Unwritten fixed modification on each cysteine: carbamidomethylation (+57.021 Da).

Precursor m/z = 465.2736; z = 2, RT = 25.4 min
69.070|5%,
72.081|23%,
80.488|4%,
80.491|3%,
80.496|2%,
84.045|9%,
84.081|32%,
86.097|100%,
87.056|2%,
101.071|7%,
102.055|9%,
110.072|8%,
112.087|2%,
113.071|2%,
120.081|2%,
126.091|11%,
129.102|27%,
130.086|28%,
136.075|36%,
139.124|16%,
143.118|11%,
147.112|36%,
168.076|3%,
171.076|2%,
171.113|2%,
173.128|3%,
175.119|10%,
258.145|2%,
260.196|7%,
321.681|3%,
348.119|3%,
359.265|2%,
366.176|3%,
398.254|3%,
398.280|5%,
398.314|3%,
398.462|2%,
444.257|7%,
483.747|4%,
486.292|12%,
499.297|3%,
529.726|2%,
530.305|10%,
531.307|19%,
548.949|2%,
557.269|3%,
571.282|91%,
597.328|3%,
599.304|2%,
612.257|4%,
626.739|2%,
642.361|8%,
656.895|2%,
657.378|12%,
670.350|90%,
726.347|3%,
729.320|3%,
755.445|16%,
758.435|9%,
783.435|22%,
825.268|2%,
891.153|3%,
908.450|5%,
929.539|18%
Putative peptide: IGREDVIK
Reliability: 90%
PTMs: none
Monoisotopic mass: 928.5342 Da
Precursor neutral mass: 928.533 Da
Ions assigned: imm(V) (72.081); imm(E-H2O) (84.045); imm(K-NH3) (84.081); imm(L/I) (86.097); imm(E) (102.055); imm(R-NH3) (112.087); y1-H2O (129.102); y1-NH3 (130.086); a2 (143.118); y1 (147.112); b2 (171.113); y2 (260.196); y3 (359.265); b5 (571.282); b6 (670.350); a7 (755.445); b7 (783.435); p (929.539)

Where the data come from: The sample under study is from Schistosoma mansoni. Recorded for this sample: material: esophageal fragment of adult worm; time: adult, 45 days after mouse infection. The peptides come from proteins digested with trypsin. Run on Q Exactive HF.